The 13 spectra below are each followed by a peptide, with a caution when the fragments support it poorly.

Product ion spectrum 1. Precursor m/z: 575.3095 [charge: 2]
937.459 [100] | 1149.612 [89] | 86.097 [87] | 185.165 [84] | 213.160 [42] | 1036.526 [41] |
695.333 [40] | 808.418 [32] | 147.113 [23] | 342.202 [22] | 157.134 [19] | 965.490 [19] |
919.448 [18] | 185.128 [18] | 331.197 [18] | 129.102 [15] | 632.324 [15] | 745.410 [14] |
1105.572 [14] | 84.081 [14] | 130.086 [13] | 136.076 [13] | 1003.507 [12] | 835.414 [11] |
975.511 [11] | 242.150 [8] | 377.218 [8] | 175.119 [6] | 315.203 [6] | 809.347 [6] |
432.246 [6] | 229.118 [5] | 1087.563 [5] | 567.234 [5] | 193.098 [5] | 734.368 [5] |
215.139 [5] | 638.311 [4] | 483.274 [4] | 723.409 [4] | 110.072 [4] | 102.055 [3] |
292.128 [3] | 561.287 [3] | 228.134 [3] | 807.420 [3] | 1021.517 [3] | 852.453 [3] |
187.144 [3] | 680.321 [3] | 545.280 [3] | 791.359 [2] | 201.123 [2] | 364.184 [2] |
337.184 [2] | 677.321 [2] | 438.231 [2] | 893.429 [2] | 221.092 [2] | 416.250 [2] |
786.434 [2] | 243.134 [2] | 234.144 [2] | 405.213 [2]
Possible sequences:
* LAGYLAETPSK, 99%
PTMs: none
Molecular formula: C52H84N12O17
Intensity explained: 49%
Cleavages seen: 10 of 10
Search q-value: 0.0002
Organism: Nitrososphaera viennensis
Precursor neutral mass: 1148.604 Da
Residues the ladder does not order: none
Annotation:
precursor 1149.612
imm L/I 86.097
y_10 1036.526
y_1 147.113
a_2 157.134
y_9 965.490
b_2 185.128
y_3 331.197
y_1-H2O 129.102
y_6 632.324
y_7 745.410
imm K-NH3 84.081
y_1-NH3 130.086
imm Y 136.076
b_10 1003.507
a_10 975.511
b_3 242.150
a_4 377.218
y_4 432.246
imm E 102.055
internal-AGY 292.128
y_5 561.287
y_2 234.144
b_4 405.213

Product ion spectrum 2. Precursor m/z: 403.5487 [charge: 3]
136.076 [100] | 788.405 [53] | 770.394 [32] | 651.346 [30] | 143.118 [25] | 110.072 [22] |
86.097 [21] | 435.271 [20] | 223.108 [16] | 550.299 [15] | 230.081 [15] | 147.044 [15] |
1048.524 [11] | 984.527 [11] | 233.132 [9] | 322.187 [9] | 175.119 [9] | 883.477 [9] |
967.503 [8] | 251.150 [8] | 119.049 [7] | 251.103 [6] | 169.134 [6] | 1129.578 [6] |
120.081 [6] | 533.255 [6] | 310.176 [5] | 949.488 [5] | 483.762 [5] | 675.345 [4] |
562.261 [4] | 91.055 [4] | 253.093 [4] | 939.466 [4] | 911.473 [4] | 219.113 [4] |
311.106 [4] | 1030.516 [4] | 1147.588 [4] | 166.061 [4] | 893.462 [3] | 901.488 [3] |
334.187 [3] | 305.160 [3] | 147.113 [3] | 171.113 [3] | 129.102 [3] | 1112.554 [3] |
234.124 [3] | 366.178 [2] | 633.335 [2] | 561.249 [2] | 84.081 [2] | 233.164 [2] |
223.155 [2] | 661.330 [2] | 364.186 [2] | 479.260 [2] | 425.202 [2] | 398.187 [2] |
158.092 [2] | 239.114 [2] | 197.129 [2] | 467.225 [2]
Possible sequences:
* GISYLLHDYK, 99%
PTMs: none
Molecular formula: C57H85N13O16
Intensity explained: 34%
Cleavages seen: 6 of 9
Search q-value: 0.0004
Organism: Nitrososphaera viennensis
Precursor neutral mass: 1207.624 Da
Residues the ladder does not order: G1-I2, S3-L5
Annotation:
imm Y 136.076
a_2 143.118
imm H 110.072
imm L/I 86.097
y_2 310.176
y_5 675.345
y_4 562.261
y_1 147.113
b_2 171.113
y_1-H2O 129.102
internal-LHD 366.178
imm K-NH3 84.081
internal-ISY 364.186
internal-LLHD 479.260
y_3 425.202

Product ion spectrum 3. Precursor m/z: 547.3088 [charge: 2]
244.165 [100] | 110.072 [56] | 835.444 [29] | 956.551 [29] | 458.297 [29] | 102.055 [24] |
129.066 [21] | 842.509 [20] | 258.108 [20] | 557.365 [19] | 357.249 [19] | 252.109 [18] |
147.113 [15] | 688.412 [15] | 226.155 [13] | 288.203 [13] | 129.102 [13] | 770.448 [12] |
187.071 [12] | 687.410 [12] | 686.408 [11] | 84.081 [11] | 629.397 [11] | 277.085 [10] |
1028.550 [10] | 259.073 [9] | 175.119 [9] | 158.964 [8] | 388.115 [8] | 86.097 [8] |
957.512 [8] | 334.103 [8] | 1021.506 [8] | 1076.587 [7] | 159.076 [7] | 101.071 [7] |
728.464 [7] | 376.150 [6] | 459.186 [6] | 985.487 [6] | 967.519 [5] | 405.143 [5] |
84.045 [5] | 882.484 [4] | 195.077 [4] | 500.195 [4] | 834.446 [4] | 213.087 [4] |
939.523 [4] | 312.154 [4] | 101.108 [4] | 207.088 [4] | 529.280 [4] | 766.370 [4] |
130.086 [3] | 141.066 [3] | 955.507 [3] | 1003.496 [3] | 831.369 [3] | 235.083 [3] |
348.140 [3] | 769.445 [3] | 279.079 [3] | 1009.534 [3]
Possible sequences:
* HNNVVLELR, 99%
PTMs: none
Molecular formula: C47H80N16O14
Intensity explained: 28%
Cleavages seen: 6 of 8
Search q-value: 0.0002
Organism: Nitrososphaera viennensis
Precursor neutral mass: 1092.603 Da
Residues the ladder does not order: V5-E7
Annotation:
imm H 110.072
y_8 956.551
imm E 102.055
y_7 842.509
b_2 252.109
y_2 288.203
y_5 629.397
y_1 175.119
imm L/I 86.097
y_6 728.464
imm E-H2O 84.045
y_8-NH3 939.523
b_2-NH3 235.083
b_3-H2O 348.140

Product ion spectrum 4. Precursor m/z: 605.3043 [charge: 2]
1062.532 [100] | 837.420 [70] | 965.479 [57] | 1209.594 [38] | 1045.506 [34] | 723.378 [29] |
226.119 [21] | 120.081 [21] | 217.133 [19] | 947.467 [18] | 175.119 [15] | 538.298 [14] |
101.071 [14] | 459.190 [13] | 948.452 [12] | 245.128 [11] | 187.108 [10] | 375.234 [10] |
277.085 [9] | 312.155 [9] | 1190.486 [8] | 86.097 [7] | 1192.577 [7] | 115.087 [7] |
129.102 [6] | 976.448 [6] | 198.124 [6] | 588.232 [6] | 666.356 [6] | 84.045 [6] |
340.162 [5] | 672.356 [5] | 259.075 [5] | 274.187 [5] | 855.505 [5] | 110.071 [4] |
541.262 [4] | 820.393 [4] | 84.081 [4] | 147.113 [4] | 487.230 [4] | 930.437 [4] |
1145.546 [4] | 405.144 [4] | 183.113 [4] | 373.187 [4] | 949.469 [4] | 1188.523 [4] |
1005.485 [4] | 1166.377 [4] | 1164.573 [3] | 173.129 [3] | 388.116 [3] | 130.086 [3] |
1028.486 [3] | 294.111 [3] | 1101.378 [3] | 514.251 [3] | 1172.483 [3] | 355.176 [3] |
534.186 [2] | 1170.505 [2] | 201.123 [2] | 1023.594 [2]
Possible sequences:
* FPQNGQYTVR, 99%
PTMs: none
Molecular formula: C54H80N16O16
Intensity explained: 75%
Cleavages seen: 9 of 9
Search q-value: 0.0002
Organism: Nitrososphaera viennensis
Precursor neutral mass: 1208.594 Da
Residues the ladder does not order: none
Annotation:
y_9 1062.532
y_7 837.420
y_8 965.479
precursor 1209.594
y_9-NH3 1045.506
y_6 723.378
internal-PQ 226.119
imm F 120.081
a_2 217.133
y_8-H2O 947.467
y_1 175.119
y_4 538.298
imm Q 101.071
y_8-NH3 948.452
b_2 245.128
y_3 375.234
internal-PQ-CO 198.124
y_5 666.356
imm Q-NH3 84.045
internal-PQN 340.162
y_2 274.187
y_7-NH3 820.393
b_4 487.230
internal-TV-H2O 183.113
b_3 373.187
internal-TV-CO 173.129
b_3-H2O 355.176
internal-TV 201.123

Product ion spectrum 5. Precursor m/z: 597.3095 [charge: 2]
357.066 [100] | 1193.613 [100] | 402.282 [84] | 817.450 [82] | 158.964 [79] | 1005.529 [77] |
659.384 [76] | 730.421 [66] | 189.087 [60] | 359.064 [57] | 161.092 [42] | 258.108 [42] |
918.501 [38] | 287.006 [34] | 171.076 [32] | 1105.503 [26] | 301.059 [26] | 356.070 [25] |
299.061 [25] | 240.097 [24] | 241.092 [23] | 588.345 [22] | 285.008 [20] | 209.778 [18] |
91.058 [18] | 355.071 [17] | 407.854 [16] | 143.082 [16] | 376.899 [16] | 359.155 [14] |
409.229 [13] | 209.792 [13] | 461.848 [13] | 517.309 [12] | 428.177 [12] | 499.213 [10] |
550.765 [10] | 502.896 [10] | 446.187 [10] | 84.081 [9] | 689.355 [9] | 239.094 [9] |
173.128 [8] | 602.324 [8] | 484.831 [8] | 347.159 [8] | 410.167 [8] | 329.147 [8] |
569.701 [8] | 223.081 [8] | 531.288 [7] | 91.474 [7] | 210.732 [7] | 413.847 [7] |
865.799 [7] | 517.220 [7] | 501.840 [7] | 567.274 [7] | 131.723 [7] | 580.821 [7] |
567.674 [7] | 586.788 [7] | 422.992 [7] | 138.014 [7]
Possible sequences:
* STSTSAAADVRK, 99%
PTMs: none
Molecular formula: C47H84N16O20
Intensity explained: 52%
Cleavages seen: 8 of 11
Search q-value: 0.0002
Organism: Nitrososphaera viennensis
Precursor neutral mass: 1192.604 Da
Residues the ladder does not order: S1-T2, V10-K12
Annotation:
precursor 1193.613
y_3 402.282
y_8 817.450
y_10 1005.529
y_6 659.384
y_7 730.421
b_2 189.087
a_2 161.092
b_3-H2O 258.108
y_9 918.501
b_2-H2O 171.076
y_5 588.345
internal-AA 143.082
b_4-H2O 359.155
y_8^2 409.229
y_4 517.309
b_5-H2O 446.187
imm K-NH3 84.081
internal-STSA 347.159
internal-AAAD 329.147
b_6-H2O 517.220

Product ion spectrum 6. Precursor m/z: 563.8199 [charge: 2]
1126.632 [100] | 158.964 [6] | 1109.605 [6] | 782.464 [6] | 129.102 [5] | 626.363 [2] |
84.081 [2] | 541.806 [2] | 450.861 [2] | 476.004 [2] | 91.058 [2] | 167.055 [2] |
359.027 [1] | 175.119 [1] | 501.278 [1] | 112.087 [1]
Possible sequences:
* TKDRPIPSGR, 90%
PTMs: none
Molecular formula: C47H83N17O15
Intensity explained: 80%
Cleavages seen: 3 of 9
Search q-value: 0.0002
Organism: Nitrososphaera viennensis
Precursor neutral mass: 1125.625 Da
Residues the ladder does not order: T1-D3, P5-G9
Annotation:
precursor 1126.632
y_7 782.464
y_6 626.363
imm K-NH3 84.081
y_1 175.119
b_4 501.278
imm R-NH3 112.087

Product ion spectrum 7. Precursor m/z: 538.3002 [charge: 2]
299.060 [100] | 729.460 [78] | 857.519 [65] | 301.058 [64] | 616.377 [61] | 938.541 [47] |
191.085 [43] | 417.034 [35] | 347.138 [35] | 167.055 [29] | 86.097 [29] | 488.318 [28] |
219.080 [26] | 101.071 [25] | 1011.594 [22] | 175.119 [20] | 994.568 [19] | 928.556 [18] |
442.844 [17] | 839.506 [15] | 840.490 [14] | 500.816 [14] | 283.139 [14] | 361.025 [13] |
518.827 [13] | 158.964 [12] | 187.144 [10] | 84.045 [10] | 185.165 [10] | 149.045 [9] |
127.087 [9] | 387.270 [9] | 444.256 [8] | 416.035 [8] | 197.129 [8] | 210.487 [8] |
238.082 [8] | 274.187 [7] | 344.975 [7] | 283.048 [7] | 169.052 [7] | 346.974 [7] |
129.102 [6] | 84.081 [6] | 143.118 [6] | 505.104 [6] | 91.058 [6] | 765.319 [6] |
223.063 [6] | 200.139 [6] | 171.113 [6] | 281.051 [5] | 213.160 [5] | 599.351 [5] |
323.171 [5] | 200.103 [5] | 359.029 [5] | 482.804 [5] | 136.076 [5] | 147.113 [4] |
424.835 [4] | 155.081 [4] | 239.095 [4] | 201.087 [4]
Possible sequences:
* M[+15.9949]AQIQTLVR, 99%
PTMs: oxidation on M1
Molecular formula: C45H82N14O14S
Intensity explained: 48%
Cleavages seen: 8 of 8
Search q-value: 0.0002
Organism: Nitrososphaera viennensis
Precursor neutral mass: 1074.586 Da
Residues the ladder does not order: none
Annotation:
y_6 729.460
y_7 857.519
y_5 616.377
a_2 191.085
b_3 347.138
imm L/I 86.097
y_4 488.318
b_2 219.080
imm Q 101.071
y_1 175.119
y_8 928.556
y_7-H2O 839.506
y_7-NH3 840.490
b_3-CH4SO 283.139
imm Q-NH3 84.045
internal-LV-CO 185.165
y_3 387.270
y_2 274.187
internal-LV 213.160
y_5-NH3 599.351
internal-AQ 200.103
b_2-CH4SO 155.081

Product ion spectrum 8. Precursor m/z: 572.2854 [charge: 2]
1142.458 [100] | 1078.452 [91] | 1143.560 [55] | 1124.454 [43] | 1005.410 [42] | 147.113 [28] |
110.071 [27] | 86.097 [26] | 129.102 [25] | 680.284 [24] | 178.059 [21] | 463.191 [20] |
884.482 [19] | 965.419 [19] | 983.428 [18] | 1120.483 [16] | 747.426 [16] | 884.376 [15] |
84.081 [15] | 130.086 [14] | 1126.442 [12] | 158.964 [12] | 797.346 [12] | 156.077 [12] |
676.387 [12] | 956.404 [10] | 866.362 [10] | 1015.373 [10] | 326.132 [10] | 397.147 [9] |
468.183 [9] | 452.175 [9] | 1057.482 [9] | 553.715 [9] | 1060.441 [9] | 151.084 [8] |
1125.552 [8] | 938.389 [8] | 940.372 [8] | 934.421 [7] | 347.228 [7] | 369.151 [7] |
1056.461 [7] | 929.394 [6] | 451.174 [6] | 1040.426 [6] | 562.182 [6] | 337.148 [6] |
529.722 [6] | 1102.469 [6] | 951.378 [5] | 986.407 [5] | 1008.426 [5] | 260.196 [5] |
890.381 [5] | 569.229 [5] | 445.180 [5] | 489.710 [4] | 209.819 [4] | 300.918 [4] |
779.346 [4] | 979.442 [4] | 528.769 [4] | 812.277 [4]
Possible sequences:
* SGDHATLDSIK, 99%
PTMs: none
Molecular formula: C47H78N14O19
Intensity explained: 34%
Cleavages seen: 8 of 10
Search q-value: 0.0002
Organism: Nitrososphaera viennensis
Precursor neutral mass: 1142.556 Da
Residues the ladder does not order: G2-D3, L7-D8
Annotation:
precursor 1143.560
y_1 147.113
imm H 110.071
imm L/I 86.097
y_1-H2O 129.102
y_8 884.482
y_7 747.426
b_9 884.376
imm K-NH3 84.081
y_1-NH3 130.086
b_8 797.346
y_6 676.387
b_9-H2O 866.362
b_4 397.147
b_5 468.183
y_3 347.228
a_4 369.151
y_2 260.196
b_6 569.229
b_10-H2O 979.442
y_10^2 528.769

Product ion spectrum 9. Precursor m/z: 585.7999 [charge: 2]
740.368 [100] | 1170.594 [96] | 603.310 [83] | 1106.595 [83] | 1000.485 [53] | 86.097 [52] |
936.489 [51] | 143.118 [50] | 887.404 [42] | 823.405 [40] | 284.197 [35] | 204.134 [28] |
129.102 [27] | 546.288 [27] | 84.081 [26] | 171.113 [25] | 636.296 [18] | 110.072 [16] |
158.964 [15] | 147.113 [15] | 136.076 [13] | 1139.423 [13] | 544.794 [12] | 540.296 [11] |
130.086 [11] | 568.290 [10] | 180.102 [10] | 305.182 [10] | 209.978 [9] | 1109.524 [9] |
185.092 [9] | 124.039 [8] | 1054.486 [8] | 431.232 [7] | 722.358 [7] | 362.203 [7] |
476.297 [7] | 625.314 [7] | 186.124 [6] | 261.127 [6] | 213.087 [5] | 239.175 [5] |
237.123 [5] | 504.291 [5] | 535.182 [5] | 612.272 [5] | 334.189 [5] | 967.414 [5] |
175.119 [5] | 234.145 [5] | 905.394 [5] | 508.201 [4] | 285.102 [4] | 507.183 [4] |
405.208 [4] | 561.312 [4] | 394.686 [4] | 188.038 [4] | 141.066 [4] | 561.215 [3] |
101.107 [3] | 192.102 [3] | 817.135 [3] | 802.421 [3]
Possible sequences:
* GILM[+15.9949]HGPSGTGK, 99%
PTMs: oxidation on M4
Molecular formula: C49H83N15O16S
Intensity explained: 75%
Cleavages seen: 10 of 11
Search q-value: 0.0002
Organism: Nitrososphaera viennensis
Precursor neutral mass: 1169.585 Da
Residues the ladder does not order: G1-I2
Annotation:
y_8 740.368
precursor 1170.594
y_7 603.310
y_10 1000.485
imm L/I 86.097
y_10-CH4SO 936.489
a_2 143.118
y_9 887.404
y_9-CH4SO 823.405
b_3 284.197
y_2 204.134
y_1-H2O 129.102
y_6 546.288
imm K-NH3 84.081
b_2 171.113
imm H 110.072
y_1 147.113
a_5 540.296
y_1-NH3 130.086
b_5 568.290
y_3 305.182
internal-PS 185.092
b_4 431.232
b_7 722.358
y_4 362.203
b_6 625.314
y_2-H2O 186.124
internal-LM[+15.9949] 261.127
b_5-CH4SO 504.291
internal-M[+15.9949]H 285.102
b_6-CH4SO 561.312
imm K 101.107
b_9-CH4SO 802.421

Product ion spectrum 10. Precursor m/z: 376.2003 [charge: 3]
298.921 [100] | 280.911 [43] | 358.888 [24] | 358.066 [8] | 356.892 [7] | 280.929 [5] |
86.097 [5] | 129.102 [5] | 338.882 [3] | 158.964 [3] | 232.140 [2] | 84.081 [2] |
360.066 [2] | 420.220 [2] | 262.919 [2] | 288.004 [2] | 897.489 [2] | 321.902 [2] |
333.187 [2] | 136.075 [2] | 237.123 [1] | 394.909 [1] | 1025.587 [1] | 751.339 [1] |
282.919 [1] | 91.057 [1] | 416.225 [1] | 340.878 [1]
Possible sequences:
* IKTYSNSTGR, 90%
PTMs: none
Molecular formula: C47H79N15O17
Intensity explained: 6%
Cleavages seen: 3 of 9
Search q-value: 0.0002
Organism: Nitrososphaera viennensis
Precursor neutral mass: 1125.579 Da
Residues the ladder does not order: I1-N6, G9-R10
Annotation:
imm L/I 86.097
y_2 232.140
imm K-NH3 84.081
y_4 420.220
y_3 333.187
imm Y 136.075

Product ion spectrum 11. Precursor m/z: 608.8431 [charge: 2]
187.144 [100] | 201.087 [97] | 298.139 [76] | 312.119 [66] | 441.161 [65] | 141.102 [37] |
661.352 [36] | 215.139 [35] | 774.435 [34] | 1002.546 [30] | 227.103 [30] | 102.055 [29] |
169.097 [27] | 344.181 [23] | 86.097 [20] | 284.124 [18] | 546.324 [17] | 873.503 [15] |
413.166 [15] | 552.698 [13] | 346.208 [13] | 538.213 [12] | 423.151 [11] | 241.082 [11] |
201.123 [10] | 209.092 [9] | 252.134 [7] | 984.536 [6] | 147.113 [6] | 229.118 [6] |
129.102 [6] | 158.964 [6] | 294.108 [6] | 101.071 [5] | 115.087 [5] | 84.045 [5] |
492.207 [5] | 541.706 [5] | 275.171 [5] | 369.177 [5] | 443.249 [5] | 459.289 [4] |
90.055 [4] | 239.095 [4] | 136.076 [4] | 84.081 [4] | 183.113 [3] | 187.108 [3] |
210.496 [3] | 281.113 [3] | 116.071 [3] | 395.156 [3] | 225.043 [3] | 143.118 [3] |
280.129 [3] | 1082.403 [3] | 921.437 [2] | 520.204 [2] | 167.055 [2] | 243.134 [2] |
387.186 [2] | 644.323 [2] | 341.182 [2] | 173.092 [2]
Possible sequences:
* TLPKGYRPER, 60%
Precursor neutral mass: 1215.672 Da
Annotation:
a_2 187.144
b_2 215.139
y_8 1002.546
imm E 102.055
imm L/I 86.097
y_8-H2O 984.536
imm E-H2O 84.045
imm Y 136.076
imm K-NH3 84.081

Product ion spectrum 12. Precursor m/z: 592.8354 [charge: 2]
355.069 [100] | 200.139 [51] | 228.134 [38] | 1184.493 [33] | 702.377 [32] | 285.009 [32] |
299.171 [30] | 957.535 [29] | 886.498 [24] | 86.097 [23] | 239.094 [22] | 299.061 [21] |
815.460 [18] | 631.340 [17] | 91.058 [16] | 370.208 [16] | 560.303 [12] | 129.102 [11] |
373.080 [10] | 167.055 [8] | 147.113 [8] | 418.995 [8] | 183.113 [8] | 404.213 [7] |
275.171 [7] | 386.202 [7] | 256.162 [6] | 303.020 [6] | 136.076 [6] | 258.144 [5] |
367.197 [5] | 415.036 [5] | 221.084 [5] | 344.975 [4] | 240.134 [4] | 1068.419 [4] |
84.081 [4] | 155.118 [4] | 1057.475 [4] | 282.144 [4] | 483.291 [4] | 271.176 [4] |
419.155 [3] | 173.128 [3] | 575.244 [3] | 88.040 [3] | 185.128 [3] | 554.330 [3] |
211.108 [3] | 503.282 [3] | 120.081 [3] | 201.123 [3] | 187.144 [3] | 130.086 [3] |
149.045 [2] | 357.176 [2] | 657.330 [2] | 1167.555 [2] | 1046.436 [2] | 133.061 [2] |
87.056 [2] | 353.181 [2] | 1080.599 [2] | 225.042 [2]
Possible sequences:
* NLAAIAAGVEQK, 99%
PTMs: none
Molecular formula: C51H89N15O17
Intensity explained: 52%
Cleavages seen: 10 of 11
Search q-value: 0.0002
Organism: Nitrososphaera viennensis
Precursor neutral mass: 1183.656 Da
Residues the ladder does not order: N1-L2
Annotation:
a_2 200.139
b_2 228.134
y_7 702.377
b_3 299.171
y_10 957.535
y_9 886.498
imm L/I 86.097
y_8 815.460
y_6 631.340
b_4 370.208
y_5 560.303
y_1-H2O 129.102
y_1 147.113
y_3 404.213
y_2 275.171
y_3-H2O 386.202
y_2-NH3 258.144
imm K-NH3 84.081
b_3-NH3 282.144
b_5 483.291
a_3 271.176
internal-LA 185.128
b_6 554.330
b_2-NH3 211.108
y_4 503.282
y_1-NH3 130.086
internal-VEQ 357.176
a_1 87.056
b_4-NH3 353.181

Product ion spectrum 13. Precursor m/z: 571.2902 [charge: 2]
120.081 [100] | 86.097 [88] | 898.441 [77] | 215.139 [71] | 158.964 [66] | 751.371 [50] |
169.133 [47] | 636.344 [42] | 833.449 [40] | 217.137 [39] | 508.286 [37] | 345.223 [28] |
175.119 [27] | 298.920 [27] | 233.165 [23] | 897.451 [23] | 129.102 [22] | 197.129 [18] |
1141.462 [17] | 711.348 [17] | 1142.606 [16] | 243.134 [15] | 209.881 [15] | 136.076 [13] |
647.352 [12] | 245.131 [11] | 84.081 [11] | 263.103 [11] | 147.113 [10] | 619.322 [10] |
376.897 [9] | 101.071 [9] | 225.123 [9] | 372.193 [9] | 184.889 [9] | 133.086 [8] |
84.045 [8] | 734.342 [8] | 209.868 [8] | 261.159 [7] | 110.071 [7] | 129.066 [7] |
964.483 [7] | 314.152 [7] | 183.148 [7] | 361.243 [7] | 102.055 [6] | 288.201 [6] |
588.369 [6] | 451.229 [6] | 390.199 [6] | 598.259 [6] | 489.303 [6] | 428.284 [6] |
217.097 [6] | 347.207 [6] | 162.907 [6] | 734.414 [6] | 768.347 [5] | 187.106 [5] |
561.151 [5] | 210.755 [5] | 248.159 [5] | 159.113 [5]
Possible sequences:
* ELFDQYGIR at M+1, 90%
PTMs: none
Molecular formula: C52H77N13O16
Intensity explained: 55%
Cleavages seen: 7 of 8
Precursor neutral mass: 1140.566 Da (M+1 peak)
Residues the ladder does not order: E1-L2
Annotation:
imm F 120.081
imm L/I 86.097
y_7 898.441
a_2 215.139
y_6 751.371
y_5 636.344
y_4 508.286
y_3 345.223
y_1 175.119
internal-LF-CO 233.165
b_2 243.134
imm Y 136.076
internal-FD 263.103
y_5-NH3 619.322
imm Q 101.071
b_2-H2O 225.123
b_3-H2O 372.193
imm E-H2O 84.045
y_6-NH3 734.342
internal-LF 261.159
a_1 102.055
y_2 288.201
b_3 390.199
Another precursor seems to contribute: LMSVIM[+15.9949]FER (2+, m/z 571.29): b_2 245.131, y_3 451.229, y_4 598.259, y_5 711.348, y_7 897.451

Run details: Organism of origin: Nitrososphaera viennensis EN76. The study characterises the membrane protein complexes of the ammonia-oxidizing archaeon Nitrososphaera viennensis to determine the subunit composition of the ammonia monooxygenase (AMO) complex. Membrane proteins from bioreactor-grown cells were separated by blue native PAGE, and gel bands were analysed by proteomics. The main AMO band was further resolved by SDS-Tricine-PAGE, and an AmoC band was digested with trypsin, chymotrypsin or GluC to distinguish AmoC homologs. Membrane fractions were isolated by ultracentrifugation, solubilised with DDM and separated by 3-12% BN-PAGE or 15% SDS-Tricine-PAGE. Gel bands were reduced, alkylated and digested with trypsin, chymotrypsin or GluC, then desalted on C18 StageTips. Analysis by nanoLC-MS/MS on a Q Exactive HF-X with HCD. Digestion was done with trypsin. Where isotope peaks gave a fragment's charge, it was converted to its singly charged m/z.